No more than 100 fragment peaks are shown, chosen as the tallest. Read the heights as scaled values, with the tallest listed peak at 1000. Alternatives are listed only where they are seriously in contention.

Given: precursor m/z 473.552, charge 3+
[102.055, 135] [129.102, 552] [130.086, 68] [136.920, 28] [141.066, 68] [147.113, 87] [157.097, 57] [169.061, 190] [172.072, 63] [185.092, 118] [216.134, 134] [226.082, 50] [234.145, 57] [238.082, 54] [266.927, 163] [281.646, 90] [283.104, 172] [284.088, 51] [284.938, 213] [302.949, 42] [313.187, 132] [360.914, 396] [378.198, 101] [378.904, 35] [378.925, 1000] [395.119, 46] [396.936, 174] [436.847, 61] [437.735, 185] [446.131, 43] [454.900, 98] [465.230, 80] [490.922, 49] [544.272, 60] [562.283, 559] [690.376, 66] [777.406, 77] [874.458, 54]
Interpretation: EGNEDPSKPSSGSK
Certainty: 99%
PTMs: none
Calculated mass: 1417.6321 Da
Intensity explained: 51%
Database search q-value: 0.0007
Observed mass: 1417.634 Da
Order not shown by the fragments: E1-D5, S11-G12
Assignments:
a1: 102.055
y1-H2O: 129.102
y1-NH3: 130.086
y1: 147.113
b2-H2O: 169.061
y2-H2O: 216.134
y2: 234.145
y6(2+): 281.646
b3-H2O: 283.104
b3-NH3: 284.088
int PSK: 313.187
y4: 378.198
y9(2+): 437.735
y5: 465.230
y6-H2O: 544.272
y6: 562.283
y7: 690.376
y8: 777.406
y9: 874.458

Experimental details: organism=Rattus norvegicus. The protein sample was treated with trypsin for digestion.